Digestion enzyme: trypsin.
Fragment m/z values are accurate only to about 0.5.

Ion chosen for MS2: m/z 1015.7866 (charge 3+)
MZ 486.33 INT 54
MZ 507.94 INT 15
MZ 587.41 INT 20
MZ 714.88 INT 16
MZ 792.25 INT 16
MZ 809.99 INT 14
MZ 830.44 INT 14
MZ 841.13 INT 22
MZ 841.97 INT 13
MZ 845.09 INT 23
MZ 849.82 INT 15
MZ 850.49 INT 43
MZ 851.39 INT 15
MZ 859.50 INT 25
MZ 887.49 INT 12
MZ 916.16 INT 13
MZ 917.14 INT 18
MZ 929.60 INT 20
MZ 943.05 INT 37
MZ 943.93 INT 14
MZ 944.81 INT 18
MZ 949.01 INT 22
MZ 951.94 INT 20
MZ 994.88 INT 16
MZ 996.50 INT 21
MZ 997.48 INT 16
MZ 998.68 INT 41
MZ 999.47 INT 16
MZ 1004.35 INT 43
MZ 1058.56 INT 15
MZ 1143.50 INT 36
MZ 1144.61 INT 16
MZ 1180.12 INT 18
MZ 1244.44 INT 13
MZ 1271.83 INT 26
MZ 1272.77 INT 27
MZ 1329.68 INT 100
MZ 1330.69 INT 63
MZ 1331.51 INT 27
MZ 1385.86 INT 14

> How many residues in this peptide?
Number of residues: 28.

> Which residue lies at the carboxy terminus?
K (lysine).

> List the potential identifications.
NSGQGDQNQQTDKDTVGEEPSNETPIEK
How sure: almost certain
Other candidates: nothing close

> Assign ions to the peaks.
y4	486.33
y9++	507.94
y5	587.41
y13++	714.88
y7	830.44
b9	929.60
b18-H2O++ or y26-H2O+++	943.05
y17++	944.81
y26+++	949.01
b18++	951.94
y18++	994.88
y9-H2O	996.50
y9-H2O M+1	997.48
y10	1143.50
y10 M+1	1144.61
y21++	1180.12
y22++	1244.44
b24-H2O++	1271.83
y11	1272.77
y12	1329.68
y12 M+1	1330.69
b26++	1385.86

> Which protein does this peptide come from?
Mitochondria-eating protein C-terminal domain-containing protein (CGI_10002917, K1QK25), residues 1025 to 1052.